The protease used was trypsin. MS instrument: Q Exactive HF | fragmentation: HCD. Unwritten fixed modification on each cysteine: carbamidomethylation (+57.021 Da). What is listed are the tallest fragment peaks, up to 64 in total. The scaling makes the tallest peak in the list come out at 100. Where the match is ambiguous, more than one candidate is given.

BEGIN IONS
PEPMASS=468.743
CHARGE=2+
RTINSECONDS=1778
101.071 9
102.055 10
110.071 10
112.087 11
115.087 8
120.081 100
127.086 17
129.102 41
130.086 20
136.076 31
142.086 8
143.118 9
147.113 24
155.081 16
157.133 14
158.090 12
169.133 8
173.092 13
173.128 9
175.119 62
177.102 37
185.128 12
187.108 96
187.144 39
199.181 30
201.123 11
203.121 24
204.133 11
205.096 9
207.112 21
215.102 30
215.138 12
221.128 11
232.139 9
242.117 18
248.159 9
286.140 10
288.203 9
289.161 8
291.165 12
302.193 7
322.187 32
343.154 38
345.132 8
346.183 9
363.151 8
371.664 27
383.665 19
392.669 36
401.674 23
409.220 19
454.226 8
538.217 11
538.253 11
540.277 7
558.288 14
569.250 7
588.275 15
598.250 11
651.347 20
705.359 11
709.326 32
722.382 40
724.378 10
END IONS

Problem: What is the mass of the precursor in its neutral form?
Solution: 935.471 Da, found by subtracting 1.00728 from the m/z and multiplying the difference by 2.

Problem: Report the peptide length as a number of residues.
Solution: A total of 8 residues.

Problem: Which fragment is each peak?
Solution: y(1) +R (175.119), y(3) +YA (409.220), y(4) +E (538.253), y(5) +L (651.347), y(6) +A (722.382), b(2) +DV (215.102), b(3) +A (286.140), y(1)-NH3 (158.090), y(6)-NH3 (705.359), a(2) (187.108), Imm-E (102.055), Imm-R-NH3 (112.087), Imm-Y (136.076)

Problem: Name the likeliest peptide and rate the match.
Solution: DVALEYAR
Certainty: 99%

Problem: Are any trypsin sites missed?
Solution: No site was missed.

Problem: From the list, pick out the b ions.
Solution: b2 and b3.